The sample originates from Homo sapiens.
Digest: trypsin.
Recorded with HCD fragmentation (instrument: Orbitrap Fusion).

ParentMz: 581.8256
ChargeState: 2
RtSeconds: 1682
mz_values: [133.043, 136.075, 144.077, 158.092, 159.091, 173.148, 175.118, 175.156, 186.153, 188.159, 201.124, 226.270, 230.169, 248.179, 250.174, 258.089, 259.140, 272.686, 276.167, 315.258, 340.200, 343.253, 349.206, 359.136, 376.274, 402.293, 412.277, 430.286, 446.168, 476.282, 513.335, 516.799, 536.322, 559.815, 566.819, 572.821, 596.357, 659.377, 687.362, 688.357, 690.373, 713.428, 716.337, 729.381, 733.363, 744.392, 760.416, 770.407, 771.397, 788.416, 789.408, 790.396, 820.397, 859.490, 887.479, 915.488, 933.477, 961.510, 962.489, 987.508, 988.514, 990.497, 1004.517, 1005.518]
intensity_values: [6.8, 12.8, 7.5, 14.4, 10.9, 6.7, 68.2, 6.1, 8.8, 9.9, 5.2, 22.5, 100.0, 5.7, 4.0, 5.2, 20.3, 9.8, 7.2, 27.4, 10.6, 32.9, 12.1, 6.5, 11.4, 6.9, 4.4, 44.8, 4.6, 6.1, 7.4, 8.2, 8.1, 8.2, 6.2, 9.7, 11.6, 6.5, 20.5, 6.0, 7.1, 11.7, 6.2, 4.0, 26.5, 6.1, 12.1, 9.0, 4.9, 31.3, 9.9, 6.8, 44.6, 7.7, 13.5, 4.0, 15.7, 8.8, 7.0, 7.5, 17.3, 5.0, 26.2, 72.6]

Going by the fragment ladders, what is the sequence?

The uncharged mass of the precursor at m/z 581.8256 (2+) is 1161.637 Da.

Reading the y ions from the C-terminus, with water plus a proton (19.018) as the start:
y1 175.118: +156.100 = R
y2 276.167: +101.049 = T
y4 476.282: +200.115 = perhaps L/I + S, or T + V (order unknown)
y6 733.363: +257.081 = perhaps C(+57.02) + P (order unknown)
y7 820.397: +87.034 = S
Between the last y ion and the whole peptide (MH+): 342.25 = L/I with the terminal +229.16

b ladder as read from the N-terminus, with a proton (1.007) as the base:
b1 343.253: +342.246 = L/I with the terminal +229.16
b2 430.286: +87.033 = S
b4 687.362: +257.076 = perhaps C(+57.02) + P (order unknown)
b5 788.416: +101.054 = T
b6 887.479: +99.063 = V
What remains between the final b ion and the whole peptide (MH+, less water)? 257.15 = perhaps R + T (order unknown)

Putting the steps together: (tmt)-LS[257.076 Da]TVTR. This is not a full sequence. Mass does not tell L from I, so L stands for either.

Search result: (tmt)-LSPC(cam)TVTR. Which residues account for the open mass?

The gap of 257.076 is PC(cam), calculated 257.083.
The whole peptide comes to 1161.638 Da, against 1161.637 measured.

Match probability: 99%
What each peak is:
  230.17 intact tag
  175.12 y1
  430.29 b2
  820.40 y7
  343.25 b1
  788.42 b5
  315.26 a1
  733.36 y6
  687.36 b4
  259.14 y2-NH3
  158.09 y1-NH3
  887.48 b6
  760.42 a5
  572.82 precursor-H2O²⁺
  770.41 b5-H2O
  859.49 a6
  276.17 y2
  402.29 a2
  133.04 immonium C(cam)
  359.14 internal PC(cam)T
  659.38 a4
  716.34 y6-NH3
  476.28 y4
  258.09 internal PC(cam)
  201.12 internal TV
  446.17 internal SPC(cam)T
  412.28 b2-H2O